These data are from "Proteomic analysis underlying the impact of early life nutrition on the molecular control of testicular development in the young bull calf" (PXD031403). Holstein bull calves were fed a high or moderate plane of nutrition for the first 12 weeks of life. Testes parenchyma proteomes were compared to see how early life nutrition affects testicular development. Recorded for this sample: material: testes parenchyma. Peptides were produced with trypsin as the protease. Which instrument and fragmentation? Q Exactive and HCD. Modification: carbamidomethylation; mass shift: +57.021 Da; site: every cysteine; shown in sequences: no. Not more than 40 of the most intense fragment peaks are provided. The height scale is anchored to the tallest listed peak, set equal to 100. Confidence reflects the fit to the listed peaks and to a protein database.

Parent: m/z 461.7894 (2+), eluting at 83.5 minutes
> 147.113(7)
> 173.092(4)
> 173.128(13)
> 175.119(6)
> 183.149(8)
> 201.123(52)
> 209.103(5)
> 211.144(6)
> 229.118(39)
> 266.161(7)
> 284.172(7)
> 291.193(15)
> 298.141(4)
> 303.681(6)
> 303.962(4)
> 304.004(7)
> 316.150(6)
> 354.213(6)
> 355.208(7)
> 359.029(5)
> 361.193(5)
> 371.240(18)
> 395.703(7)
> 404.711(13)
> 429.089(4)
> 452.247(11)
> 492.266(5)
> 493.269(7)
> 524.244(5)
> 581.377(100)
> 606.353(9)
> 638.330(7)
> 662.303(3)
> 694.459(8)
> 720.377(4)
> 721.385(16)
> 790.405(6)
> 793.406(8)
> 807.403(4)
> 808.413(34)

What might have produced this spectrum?
DLLPLPVR
Probability correct: 0.95
Next best: none close

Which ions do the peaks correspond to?
  175.119 y1
  183.149 internal LP-CO
  201.123 a2
  211.144 internal LP
  229.118 b2
  291.193 y5++
  354.213 y3-NH3
  371.240 y3
  581.377 y5
  694.459 y6

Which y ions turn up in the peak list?
y1, y3, y5 and y6.